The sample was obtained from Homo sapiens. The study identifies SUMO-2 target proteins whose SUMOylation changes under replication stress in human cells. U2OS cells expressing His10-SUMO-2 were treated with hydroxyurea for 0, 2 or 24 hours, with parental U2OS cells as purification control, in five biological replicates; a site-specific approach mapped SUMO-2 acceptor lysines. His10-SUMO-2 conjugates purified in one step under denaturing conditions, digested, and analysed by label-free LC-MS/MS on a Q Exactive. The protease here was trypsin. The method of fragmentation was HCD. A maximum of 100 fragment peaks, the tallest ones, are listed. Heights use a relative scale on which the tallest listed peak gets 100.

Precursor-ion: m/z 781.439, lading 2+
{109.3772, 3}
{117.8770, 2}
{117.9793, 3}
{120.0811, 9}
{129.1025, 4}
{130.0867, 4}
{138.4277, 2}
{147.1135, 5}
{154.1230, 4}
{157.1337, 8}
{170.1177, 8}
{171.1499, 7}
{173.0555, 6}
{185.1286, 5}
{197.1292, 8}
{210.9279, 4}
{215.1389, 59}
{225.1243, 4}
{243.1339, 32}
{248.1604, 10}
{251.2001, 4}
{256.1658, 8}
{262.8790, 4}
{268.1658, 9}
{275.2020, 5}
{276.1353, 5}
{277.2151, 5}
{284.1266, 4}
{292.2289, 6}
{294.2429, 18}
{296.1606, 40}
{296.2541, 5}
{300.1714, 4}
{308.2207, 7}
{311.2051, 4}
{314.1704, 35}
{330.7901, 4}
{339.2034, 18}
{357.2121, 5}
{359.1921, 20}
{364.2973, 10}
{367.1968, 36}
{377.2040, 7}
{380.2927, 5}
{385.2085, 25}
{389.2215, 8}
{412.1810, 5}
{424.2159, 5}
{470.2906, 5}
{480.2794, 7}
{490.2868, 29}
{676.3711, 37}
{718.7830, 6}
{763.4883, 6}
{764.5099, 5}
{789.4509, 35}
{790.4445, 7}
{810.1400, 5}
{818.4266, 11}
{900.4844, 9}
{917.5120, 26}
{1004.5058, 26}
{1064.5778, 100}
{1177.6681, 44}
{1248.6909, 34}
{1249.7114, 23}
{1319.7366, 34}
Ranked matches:
#1 ELAALFQLWLETK, probability 0.99
Matched intensity: 73%
Protein: Nuclear factor related to kappa-B-binding protein (NFRKB, Q6P4R8)
Taxon: Homo sapiens
Order taken from the database: E1-L2
Fragment assignments: 120.0811 imm(F); 129.1025 y1-H2O; 130.0867 y1-NH3; 147.1135 y1; 157.1337 LA-CO internal; 185.1286 LA internal; 215.1389 a2; 225.1243 b2-H2O; 243.1339 b2; 248.1604 y2; 256.1658 LAA internal; 276.1353 FQ internal; 296.1606 b3-H2O; 300.1714 LW internal; 314.1704 b3; 357.2121 a4; 359.1921 y3-H2O; 367.1968 b4-H2O; 377.2040 y3; 385.2085 b4; 389.2215 LFQ internal; 480.2794 b5-H2O; 490.2868 y4; 676.3711 y5; 789.4509 y6; 900.4844 y7-NH3; 917.5120 y7; 1064.5778 y8; 1177.6681 y9; 1248.6909 y10; 1319.7366 y11